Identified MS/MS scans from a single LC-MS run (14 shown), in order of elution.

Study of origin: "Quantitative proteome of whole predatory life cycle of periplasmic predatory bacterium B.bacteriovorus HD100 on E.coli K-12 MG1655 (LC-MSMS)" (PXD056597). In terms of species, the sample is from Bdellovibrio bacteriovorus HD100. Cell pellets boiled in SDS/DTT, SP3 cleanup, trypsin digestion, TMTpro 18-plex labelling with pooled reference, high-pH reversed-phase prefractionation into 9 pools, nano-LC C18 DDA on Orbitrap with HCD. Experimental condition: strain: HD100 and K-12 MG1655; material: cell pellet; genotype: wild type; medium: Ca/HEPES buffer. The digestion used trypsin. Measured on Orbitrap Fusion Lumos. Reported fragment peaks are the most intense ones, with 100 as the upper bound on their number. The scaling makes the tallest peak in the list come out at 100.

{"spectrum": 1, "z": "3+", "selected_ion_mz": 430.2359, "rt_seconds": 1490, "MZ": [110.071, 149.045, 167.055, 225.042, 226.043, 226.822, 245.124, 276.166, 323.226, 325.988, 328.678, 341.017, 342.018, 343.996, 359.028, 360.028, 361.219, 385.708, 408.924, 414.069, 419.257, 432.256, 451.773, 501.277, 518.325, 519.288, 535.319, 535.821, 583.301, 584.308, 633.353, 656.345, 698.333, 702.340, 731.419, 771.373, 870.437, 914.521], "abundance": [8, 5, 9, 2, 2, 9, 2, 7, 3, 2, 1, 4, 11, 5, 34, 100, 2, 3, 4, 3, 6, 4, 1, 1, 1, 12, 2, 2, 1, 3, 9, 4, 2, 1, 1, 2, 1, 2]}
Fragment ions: 110.071 -> imm(H), 245.124 -> y2-17, 328.678 -> y6^2, 361.219 -> y3, 385.708 -> b4^2, 419.257 -> b1, 432.256 -> y4, 501.277 -> y5-18, 518.325 -> b2, 519.288 -> y5, 633.353 -> b3, 656.345 -> y6, 771.373 -> y7, 870.437 -> y8
Sequences that fit: {"[+304.2071]-NVDHSAVSR": "99%"}
Mods: a TMTpro tag on the N-terminus
Elemental formula: C47[13C]7H90N16[15N]2O18
Calculated monoisotopic mass: 1287.6856 Da
Precursor mass error: +0.2 ppm
Taxon: Bdellovibrio bacteriovorus
Observed mass: 1287.686 Da

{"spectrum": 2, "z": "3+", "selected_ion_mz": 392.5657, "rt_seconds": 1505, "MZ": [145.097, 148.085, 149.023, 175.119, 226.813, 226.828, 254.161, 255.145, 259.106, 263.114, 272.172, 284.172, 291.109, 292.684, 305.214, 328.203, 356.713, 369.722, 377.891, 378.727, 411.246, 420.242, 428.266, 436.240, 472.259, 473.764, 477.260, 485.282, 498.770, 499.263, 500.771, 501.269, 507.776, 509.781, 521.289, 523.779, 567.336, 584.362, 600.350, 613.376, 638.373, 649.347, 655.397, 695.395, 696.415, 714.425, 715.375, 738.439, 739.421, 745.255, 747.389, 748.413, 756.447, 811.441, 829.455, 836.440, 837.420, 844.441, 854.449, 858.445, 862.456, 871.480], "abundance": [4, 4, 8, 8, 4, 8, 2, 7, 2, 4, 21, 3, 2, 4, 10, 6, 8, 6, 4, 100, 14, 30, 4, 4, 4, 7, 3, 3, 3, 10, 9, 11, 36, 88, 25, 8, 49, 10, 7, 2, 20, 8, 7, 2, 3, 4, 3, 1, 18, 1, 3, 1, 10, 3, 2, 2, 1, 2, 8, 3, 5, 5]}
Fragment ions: 175.119 -> y1, 254.161 -> y2-18, 255.145 -> y2-17, 272.172 -> y2, 284.172 -> y5-17^2, 292.684 -> y5^2, 305.214 -> whole tag, 328.203 -> y6^2, 369.722 -> y7-18^2, 378.727 -> y7^2, 411.246 -> y3-17, 420.242 -> b1, 521.289 -> b2, 567.336 -> y5-17, 584.362 -> y5, 638.373 -> y6-17, 649.347 -> b4, 655.397 -> y6, 738.439 -> y7-18, 739.421 -> y7-17, 748.413 -> b5, 756.447 -> y7
Sequences that fit: {"[+304.2071]-DTAGVRPR": "99%"}
Mods: a TMTpro tag on the N-terminus
Elemental formula: C43[13C]7H87N15[15N]2O15
Calculated monoisotopic mass: 1174.6743 Da
Precursor mass error: +0.8 ppm
Taxon: Bdellovibrio bacteriovorus
Observed mass: 1174.675 Da

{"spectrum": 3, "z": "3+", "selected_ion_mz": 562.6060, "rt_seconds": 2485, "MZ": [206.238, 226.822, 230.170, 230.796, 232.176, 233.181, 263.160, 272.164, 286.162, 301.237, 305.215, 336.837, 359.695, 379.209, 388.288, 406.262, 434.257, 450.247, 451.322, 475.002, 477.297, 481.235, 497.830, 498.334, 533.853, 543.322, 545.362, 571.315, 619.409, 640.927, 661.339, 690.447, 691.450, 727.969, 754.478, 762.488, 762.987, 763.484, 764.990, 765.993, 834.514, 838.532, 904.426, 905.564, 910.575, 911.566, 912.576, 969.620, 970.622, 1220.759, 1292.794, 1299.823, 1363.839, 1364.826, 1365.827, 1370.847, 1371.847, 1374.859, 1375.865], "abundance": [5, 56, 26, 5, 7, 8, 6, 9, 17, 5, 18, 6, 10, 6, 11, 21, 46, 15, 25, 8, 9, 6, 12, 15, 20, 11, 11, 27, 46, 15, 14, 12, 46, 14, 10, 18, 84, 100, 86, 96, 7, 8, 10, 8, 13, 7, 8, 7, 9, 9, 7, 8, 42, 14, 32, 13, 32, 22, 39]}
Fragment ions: 286.162 -> b2^2, 305.215 -> whole tag, 359.695 -> b3^2, 379.209 -> y3, 406.262 -> a1, 434.257 -> b1, 450.247 -> y4, 481.235 -> b5^2, 543.322 -> a2, 571.315 -> b2, 661.339 -> y6-64, 904.426 -> y8-64
Sequences that fit: {"[+304.2071]-EHFNEM[+15.9949]QAGFR": "90%"}
Mods: a TMTpro tag on the N-terminus and oxidation on M6
Elemental formula: C67[13C]7H109N19[15N]2O22S
Calculated monoisotopic mass: 1684.7952 Da
Precursor mass error: +0.6 ppm
Taxon: Bdellovibrio bacteriovorus
Observed mass: 1684.796 Da

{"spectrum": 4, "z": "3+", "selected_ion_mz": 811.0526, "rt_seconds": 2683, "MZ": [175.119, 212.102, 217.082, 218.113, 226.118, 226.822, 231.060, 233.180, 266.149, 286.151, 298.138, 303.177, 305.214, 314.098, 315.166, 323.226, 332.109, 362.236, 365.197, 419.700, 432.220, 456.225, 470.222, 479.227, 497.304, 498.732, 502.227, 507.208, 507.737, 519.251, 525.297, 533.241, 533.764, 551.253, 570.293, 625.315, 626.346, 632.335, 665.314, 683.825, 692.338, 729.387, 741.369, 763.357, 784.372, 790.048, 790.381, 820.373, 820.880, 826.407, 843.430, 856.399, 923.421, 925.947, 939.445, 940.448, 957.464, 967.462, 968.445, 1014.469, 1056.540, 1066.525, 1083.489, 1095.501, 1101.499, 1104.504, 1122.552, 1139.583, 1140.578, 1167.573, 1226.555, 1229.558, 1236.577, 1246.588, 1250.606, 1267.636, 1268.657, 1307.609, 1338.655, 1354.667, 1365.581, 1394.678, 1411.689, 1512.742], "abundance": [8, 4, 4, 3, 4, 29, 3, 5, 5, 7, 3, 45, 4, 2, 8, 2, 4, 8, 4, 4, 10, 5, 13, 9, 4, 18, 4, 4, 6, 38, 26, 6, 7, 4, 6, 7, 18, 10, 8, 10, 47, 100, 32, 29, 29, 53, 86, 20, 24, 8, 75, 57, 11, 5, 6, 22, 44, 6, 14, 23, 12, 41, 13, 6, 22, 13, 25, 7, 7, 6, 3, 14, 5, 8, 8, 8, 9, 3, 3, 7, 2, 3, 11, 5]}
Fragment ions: 175.119 -> y1, 212.102 -> int NP, 217.082 -> int TD, 231.060 -> int DD, 286.151 -> y2-17, 303.177 -> y2, 305.214 -> whole tag, 314.098 -> int TDD-18, 332.109 -> int TDD, 362.236 -> b1, 365.197 -> y6^2, 432.220 -> y3, 497.304 -> a2, 502.227 -> y4-17, 519.251 -> y4, 525.297 -> b2, 626.346 -> b3, 632.335 -> y5, 729.387 -> y6, 741.369 -> b4, 826.407 -> y7-17, 843.430 -> y7, 856.399 -> b5, 940.448 -> y8-17, 1014.469 -> b7, 1056.540 -> y9, 1226.555 -> b9-17
Sequences that fit: {"[+304.2071]-GYTDDTGTQMVNNPLSEQR isolated at M+1": "90%"}
Mods: a TMTpro tag on the N-terminus
Elemental formula: C94[13C]7H161N27[15N]2O38S
Calculated monoisotopic mass: 2429.1454 Da
Observed mass: 2430.136 Da (M+1 peak)

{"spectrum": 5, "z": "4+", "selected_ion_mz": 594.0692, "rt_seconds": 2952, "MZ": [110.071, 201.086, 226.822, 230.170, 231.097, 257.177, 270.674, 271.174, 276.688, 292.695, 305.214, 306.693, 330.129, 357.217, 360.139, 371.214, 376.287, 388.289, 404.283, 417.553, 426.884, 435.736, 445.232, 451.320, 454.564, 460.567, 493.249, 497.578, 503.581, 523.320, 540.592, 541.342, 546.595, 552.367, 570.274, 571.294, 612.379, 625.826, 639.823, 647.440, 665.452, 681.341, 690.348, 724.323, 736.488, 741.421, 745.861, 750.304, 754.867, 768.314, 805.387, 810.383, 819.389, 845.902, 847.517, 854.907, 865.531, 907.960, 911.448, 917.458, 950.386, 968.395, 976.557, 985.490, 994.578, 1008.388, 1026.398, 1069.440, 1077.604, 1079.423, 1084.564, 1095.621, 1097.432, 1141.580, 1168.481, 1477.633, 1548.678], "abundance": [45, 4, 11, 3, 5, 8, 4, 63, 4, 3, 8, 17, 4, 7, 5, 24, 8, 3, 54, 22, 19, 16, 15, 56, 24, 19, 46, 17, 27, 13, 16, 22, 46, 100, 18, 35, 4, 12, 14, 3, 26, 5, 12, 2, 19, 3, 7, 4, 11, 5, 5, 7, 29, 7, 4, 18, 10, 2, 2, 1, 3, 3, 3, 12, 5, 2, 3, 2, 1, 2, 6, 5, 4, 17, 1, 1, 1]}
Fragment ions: 110.071 -> imm(H), 201.086 -> int AE, 231.097 -> int TE, 271.174 -> b2^2, 276.688 -> y2^2, 305.214 -> whole tag, 306.693 -> b3^2, 330.129 -> int AEE, 360.139 -> int TEE, 371.214 -> b4^2, 376.287 -> a1, 404.283 -> b1, 426.884 -> b9^3, 435.736 -> b5^2, 451.320 -> y1, 460.567 -> b10^3, 493.249 -> b6^2, 503.581 -> b11^3, 541.342 -> b2, 546.595 -> b12^3, 552.367 -> y2, 570.274 -> b13^3, 571.294 -> b8^2, 612.379 -> b3, 639.823 -> b9^2, 647.440 -> y3-18, 665.452 -> y3, 681.341 -> b10-18^2, 690.348 -> b10^2, 736.488 -> y4, 741.421 -> b4, 745.861 -> b11-18^2, 754.867 -> b11^2, 810.383 -> b12-18^2, 819.389 -> b12^2, 845.902 -> b13-18^2, 847.517 -> y5-18, 854.907 -> b13^2, 865.531 -> y5, 907.960 -> y14-18^2, 911.448 -> b14^2, 976.557 -> y6-18, 985.490 -> b6, 994.578 -> y6, 1077.604 -> y7-18, 1084.564 -> b7, 1095.621 -> y7, 1141.580 -> b8
Sequences that fit: {"[+304.2071]-VHAEEDVGHTEEALTK[+304.2071]": "99%"}
Mods: a TMTpro tag on the N-terminus and a TMTpro tag on K16
Elemental formula: C90[13C]14H167N23[15N]4O35
Calculated monoisotopic mass: 2372.2469 Da
Precursor mass error: +0.3 ppm
Taxon: Bdellovibrio bacteriovorus
Observed mass: 2372.248 Da

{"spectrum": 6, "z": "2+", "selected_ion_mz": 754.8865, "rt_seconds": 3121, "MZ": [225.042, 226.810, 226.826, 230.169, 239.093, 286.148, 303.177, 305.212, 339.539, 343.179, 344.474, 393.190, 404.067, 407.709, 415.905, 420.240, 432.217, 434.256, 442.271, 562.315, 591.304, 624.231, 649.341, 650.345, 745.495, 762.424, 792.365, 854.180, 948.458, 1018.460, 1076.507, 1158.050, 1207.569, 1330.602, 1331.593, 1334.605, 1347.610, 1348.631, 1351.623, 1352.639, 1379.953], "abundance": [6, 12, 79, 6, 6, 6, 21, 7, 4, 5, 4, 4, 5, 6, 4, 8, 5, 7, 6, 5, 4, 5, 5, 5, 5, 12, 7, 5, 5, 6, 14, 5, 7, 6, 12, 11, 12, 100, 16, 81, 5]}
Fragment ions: 286.148 -> y2-17, 303.177 -> y2, 305.212 -> whole tag, 432.217 -> y3, 434.256 -> b1, 562.315 -> b2, 649.341 -> b3, 762.424 -> b4
Sequences that fit: {"[+304.2071]-EQSLWEEQR": "90%"}
Mods: a TMTpro tag on the N-terminus
Elemental formula: C59[13C]7H102N16[15N]2O22
Calculated monoisotopic mass: 1507.7592 Da
Precursor mass error: -0.5 ppm
Taxon: Bdellovibrio bacteriovorus
Observed mass: 1507.758 Da

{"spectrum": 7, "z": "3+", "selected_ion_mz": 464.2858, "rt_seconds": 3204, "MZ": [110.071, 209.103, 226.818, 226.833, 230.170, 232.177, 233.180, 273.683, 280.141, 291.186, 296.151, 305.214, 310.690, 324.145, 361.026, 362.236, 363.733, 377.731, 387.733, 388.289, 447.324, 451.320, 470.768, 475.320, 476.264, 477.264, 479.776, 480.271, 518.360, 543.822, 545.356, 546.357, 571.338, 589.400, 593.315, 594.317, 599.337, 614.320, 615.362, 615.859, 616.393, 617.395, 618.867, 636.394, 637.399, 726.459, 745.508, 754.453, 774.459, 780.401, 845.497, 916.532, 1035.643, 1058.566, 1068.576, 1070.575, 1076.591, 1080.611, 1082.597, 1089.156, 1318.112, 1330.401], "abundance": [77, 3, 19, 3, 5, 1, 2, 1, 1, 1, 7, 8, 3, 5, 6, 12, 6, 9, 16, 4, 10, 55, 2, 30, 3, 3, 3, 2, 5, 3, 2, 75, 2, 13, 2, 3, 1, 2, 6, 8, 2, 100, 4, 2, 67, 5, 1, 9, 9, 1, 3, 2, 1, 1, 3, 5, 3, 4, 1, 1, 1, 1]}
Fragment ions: 110.071 -> imm(H), 209.103 -> int AH, 280.141 -> int AAH, 296.151 -> int HW-28, 305.214 -> whole tag, 310.690 -> y2-17^2, 324.145 -> int HW, 362.236 -> b1, 377.731 -> b5^2, 387.733 -> y3^2, 447.324 -> a2, 451.320 -> y1, 470.768 -> b6^2, 475.320 -> b2, 518.360 -> a3, 546.357 -> b3, 589.400 -> a4, 617.395 -> b4, 637.399 -> y2, 726.459 -> a5, 754.453 -> b5, 774.459 -> y3, 845.497 -> y4, 916.532 -> y5
Sequences that fit: {"[+304.2071]-GIAAHWK[+304.2071]": "99%"}
Mods: a TMTpro tag on the N-terminus and a TMTpro tag on K7
Elemental formula: C53[13C]14H105N13[15N]4O14
Calculated monoisotopic mass: 1389.8378 Da
Precursor mass error: -1.6 ppm
Taxon: Bdellovibrio bacteriovorus
Observed mass: 1389.836 Da

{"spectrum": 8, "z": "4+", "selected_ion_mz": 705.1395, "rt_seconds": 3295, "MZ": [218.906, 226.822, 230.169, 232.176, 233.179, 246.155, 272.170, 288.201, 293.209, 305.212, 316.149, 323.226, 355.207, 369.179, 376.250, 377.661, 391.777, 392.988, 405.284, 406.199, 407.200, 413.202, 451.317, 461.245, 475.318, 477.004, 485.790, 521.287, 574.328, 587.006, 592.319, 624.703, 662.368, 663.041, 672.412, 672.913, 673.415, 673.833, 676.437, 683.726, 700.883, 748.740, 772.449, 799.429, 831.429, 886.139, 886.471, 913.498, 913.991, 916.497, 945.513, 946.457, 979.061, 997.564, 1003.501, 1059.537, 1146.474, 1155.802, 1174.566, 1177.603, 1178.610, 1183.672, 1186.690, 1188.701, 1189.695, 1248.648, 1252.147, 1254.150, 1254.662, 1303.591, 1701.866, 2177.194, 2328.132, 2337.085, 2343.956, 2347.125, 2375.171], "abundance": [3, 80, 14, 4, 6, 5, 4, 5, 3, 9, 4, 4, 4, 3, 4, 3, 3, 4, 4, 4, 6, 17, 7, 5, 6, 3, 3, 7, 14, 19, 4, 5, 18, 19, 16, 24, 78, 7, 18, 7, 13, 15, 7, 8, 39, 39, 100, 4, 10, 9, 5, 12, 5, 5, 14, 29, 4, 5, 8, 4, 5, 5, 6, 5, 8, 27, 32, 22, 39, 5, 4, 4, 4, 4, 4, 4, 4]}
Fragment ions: 246.155 -> y2, 305.212 -> whole tag, 461.245 -> y4, 521.287 -> b2, 574.328 -> y5, 587.006 -> b7^3, 624.703 -> b8^3, 663.041 -> b9^3, 700.883 -> prec-17^4, 748.740 -> b11^3, 831.429 -> y7, 946.457 -> y8, 1059.537 -> y9, 1174.566 -> y10
Sequences that fit: {"[+304.2071]-SEEK[+304.2071]K[+304.2071]EDIDQEITNAR": "99%"}
Mods: a TMTpro tag on the N-terminus, a TMTpro tag on K4 and a TMTpro tag on K5
Elemental formula: C101[13C]21H204N26[15N]6O42
Calculated monoisotopic mass: 2816.5338 Da
Precursor mass error: -1.7 ppm
Taxon: Bdellovibrio bacteriovorus
Observed mass: 2816.529 Da

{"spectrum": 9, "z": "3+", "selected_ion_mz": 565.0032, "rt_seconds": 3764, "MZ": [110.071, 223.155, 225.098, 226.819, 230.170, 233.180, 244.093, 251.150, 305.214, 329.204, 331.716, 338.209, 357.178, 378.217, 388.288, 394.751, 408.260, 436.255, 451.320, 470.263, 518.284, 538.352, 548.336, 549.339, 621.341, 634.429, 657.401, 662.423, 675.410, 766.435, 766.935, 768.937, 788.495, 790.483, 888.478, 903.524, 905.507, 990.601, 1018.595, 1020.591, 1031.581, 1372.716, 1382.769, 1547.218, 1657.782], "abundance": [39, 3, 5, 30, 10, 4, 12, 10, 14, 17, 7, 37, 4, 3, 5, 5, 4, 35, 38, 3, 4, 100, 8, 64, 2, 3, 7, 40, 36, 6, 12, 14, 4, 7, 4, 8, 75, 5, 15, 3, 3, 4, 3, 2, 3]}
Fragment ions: 110.071 -> imm(H), 223.155 -> int IH-28, 225.098 -> int HS, 244.093 -> int QD, 251.150 -> int IH, 305.214 -> whole tag, 329.204 -> y3-18^2, 338.209 -> y3^2, 357.178 -> int IQD, 394.751 -> y4^2, 408.260 -> a1, 436.255 -> b1, 451.320 -> y1, 470.263 -> int LIQD, 538.352 -> y2, 549.339 -> b2, 634.429 -> a3, 657.401 -> y3-18, 662.423 -> b3, 675.410 -> y3, 788.495 -> y4, 790.483 -> b4, 888.478 -> b5-17, 903.524 -> y5, 905.507 -> b5, 990.601 -> a6, 1018.595 -> b6, 1031.581 -> y6
Sequences that fit: {"[+304.2071]-MLIQDIHSK[+304.2071]": "99%"}
Mods: a TMTpro tag on the N-terminus and a TMTpro tag on K9
Elemental formula: C63[13C]14H131N15[15N]4O20S
Calculated monoisotopic mass: 1691.9890 Da
Precursor mass error: -0.7 ppm
Taxon: Bdellovibrio bacteriovorus
Observed mass: 1691.988 Da

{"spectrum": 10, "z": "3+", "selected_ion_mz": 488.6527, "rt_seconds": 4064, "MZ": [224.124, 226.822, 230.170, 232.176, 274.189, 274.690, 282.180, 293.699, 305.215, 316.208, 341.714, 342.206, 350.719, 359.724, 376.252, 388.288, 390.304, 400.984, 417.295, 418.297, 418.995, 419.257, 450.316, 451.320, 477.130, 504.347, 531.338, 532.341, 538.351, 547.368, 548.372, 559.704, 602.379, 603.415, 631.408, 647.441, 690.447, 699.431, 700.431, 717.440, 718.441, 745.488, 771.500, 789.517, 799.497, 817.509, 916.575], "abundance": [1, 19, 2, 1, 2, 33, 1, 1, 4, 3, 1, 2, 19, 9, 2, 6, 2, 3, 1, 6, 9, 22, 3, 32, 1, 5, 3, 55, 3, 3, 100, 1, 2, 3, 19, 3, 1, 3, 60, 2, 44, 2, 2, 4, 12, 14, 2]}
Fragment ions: 274.690 -> y2^2, 305.215 -> whole tag, 419.257 -> b1, 451.320 -> y1, 504.347 -> a2, 532.341 -> b2, 548.372 -> y2, 603.415 -> a3, 631.408 -> b3, 647.441 -> y3, 690.447 -> a4, 700.431 -> b4-18, 718.441 -> b4, 789.517 -> a5, 799.497 -> b5-18, 817.509 -> b5, 916.575 -> b6
Sequences that fit: {"[+304.2071]-NLVSVVPK[+304.2071]": "99%"}
Mods: a TMTpro tag on the N-terminus and a TMTpro tag on K8
Elemental formula: C55[13C]14H120N12[15N]4O17
Calculated monoisotopic mass: 1462.9368 Da
Precursor mass error: -0.4 ppm
Taxon: Bdellovibrio bacteriovorus
Observed mass: 1462.936 Da

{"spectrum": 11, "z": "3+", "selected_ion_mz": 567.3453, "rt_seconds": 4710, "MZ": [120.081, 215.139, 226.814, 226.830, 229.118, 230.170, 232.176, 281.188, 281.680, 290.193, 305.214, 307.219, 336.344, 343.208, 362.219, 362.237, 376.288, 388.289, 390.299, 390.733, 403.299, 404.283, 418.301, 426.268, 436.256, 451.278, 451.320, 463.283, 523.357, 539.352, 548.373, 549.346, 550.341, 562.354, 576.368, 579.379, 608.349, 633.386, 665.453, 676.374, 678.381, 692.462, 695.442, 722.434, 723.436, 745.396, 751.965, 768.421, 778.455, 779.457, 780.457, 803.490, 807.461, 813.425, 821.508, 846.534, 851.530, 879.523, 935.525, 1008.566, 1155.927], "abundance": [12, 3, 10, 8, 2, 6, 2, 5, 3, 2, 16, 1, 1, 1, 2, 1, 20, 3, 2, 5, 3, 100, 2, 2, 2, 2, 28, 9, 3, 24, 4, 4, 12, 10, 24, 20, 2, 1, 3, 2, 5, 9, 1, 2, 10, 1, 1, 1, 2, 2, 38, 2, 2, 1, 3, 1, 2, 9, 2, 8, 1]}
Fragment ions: 120.081 -> imm(F), 215.139 -> int TI, 229.118 -> int VE, 281.680 -> y2-17^2, 290.193 -> y2^2, 305.214 -> whole tag, 362.237 -> b1, 451.320 -> y1, 463.283 -> b2, 548.373 -> a3, 562.354 -> y2-17, 576.368 -> b3, 579.379 -> y2, 692.462 -> y3, 695.442 -> a4, 723.436 -> b4, 780.457 -> b5, 803.490 -> y4-18, 821.508 -> y4, 851.530 -> a6, 879.523 -> b6, 1008.566 -> b7
Sequences that fit: {"[+304.2071]-GTIFGVEIQK[+304.2071]": "99%"}
Mods: a TMTpro tag on the N-terminus and a TMTpro tag on K10
Elemental formula: C66[13C]14H132N14[15N]4O21
Calculated monoisotopic mass: 1699.0166 Da
Precursor mass error: -1.5 ppm
Taxon: Bdellovibrio bacteriovorus
Observed mass: 1699.014 Da

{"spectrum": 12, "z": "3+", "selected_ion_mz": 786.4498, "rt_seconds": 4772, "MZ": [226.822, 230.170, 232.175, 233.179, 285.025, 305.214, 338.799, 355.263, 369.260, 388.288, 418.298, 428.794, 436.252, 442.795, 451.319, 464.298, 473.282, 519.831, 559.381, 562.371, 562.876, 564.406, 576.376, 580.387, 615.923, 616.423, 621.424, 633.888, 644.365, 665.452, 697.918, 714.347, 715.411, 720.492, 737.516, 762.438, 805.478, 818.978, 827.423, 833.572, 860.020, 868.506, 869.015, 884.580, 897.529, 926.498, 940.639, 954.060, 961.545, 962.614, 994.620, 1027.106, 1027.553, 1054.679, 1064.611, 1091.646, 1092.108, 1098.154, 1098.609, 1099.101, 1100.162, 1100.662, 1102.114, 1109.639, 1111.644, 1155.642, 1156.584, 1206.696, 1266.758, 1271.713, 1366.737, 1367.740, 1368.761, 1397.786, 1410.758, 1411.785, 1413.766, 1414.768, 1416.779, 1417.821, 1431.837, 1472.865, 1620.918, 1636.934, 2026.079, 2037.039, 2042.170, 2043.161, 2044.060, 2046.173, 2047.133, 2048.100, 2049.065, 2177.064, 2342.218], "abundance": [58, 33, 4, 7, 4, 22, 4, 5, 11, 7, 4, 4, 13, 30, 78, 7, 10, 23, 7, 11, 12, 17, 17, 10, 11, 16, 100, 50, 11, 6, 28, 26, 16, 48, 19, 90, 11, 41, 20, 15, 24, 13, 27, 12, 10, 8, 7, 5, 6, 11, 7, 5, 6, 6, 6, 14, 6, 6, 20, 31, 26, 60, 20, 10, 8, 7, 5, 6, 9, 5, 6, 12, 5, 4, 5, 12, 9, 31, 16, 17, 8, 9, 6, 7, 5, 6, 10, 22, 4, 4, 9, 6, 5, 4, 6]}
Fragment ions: 305.214 -> whole tag, 436.252 -> b1, 451.319 -> y1, 714.347 -> b3, 827.423 -> b4, 926.498 -> b5, 940.639 -> y3, 961.545 -> y11^2, 1027.553 -> b6, 1054.679 -> y4, 1156.584 -> b7, 1431.837 -> y7
Sequences that fit: {"[+304.2071]-MYDIVTEFNGK[+304.2071]K[+304.2071]": "90%"}
Mods: a TMTpro tag on the N-terminus, a TMTpro tag on K11 and a TMTpro tag on K12
Elemental formula: C89[13C]21H176N18[15N]6O29S
Calculated monoisotopic mass: 2356.3282 Da
Precursor mass error: -0.3 ppm
Taxon: Bdellovibrio bacteriovorus
Observed mass: 2356.328 Da

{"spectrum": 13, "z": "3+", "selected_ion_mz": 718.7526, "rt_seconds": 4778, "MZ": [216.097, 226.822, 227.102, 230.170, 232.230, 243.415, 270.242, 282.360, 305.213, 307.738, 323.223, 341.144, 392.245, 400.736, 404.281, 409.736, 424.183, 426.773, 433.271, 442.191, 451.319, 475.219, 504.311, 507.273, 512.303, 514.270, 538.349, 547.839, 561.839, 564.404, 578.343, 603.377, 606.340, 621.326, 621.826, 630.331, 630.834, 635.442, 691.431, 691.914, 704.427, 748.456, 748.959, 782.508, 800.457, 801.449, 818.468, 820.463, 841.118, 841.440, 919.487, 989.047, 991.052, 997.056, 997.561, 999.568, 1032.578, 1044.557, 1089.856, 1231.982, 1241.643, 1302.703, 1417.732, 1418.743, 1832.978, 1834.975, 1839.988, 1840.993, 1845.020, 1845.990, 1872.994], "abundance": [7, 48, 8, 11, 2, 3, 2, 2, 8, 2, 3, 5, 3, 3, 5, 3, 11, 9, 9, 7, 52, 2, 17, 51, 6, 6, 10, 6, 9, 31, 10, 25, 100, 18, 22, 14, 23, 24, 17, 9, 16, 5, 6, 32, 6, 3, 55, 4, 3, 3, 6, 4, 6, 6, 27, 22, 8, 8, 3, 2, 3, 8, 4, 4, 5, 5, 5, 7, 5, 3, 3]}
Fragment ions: 305.213 -> whole tag, 433.271 -> b1, 451.319 -> y1, 504.311 -> b2, 564.404 -> y2, 603.377 -> b3, 635.442 -> y3, 704.427 -> b4, 782.508 -> y4, 800.457 -> b5-18, 801.449 -> b5-17, 818.468 -> b5, 1241.643 -> b9-17
Sequences that fit: {"[+304.2071]-QAVTNPQNTLFAIK[+304.2071] isolated at M+1": "90%"}
Mods: a TMTpro tag on the N-terminus and a TMTpro tag on K14
Elemental formula: C85[13C]14H163N21[15N]4O27
Calculated monoisotopic mass: 2152.2501 Da
Observed mass: 2153.236 Da (M+1 peak)

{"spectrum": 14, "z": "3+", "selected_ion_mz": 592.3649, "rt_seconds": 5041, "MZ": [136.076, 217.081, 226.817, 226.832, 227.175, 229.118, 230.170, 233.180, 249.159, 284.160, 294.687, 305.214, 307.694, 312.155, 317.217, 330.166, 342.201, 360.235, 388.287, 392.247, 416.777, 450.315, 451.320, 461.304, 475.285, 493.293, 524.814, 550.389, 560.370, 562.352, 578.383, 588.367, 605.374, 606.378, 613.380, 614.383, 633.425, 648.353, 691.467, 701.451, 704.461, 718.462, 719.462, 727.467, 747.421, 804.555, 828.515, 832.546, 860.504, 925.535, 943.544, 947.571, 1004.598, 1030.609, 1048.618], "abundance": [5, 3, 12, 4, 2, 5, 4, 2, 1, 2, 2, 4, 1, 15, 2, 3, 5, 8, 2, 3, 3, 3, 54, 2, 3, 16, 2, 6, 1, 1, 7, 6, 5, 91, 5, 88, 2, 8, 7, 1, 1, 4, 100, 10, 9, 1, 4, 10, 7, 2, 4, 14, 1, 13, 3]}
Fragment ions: 136.076 -> imm(Y), 217.081 -> int DT, 227.175 -> int LI, 229.118 -> int ID, 305.214 -> whole tag, 307.694 -> y2^2, 312.155 -> int IDT-18, 330.166 -> int IDT, 342.201 -> int IID, 392.247 -> b1, 451.320 -> y1, 475.285 -> b2-18, 493.293 -> b2, 578.383 -> a3, 588.367 -> b3-18, 606.378 -> b3, 614.383 -> y2, 691.467 -> a4, 701.451 -> b4-18, 719.462 -> b4, 727.467 -> y3, 804.555 -> a5, 828.515 -> y4, 832.546 -> b5, 925.535 -> y5-18, 943.544 -> y5, 947.571 -> b6, 1030.609 -> b7-18, 1048.618 -> b7
Sequences that fit: {"[+304.2071]-STLIIDTLYK[+304.2071]": "99%"}
Mods: a TMTpro tag on the N-terminus and a TMTpro tag on K10
Elemental formula: C70[13C]14H141N13[15N]4O23
Calculated monoisotopic mass: 1774.0737 Da
Precursor mass error: -0.5 ppm
Observed mass: 1774.073 Da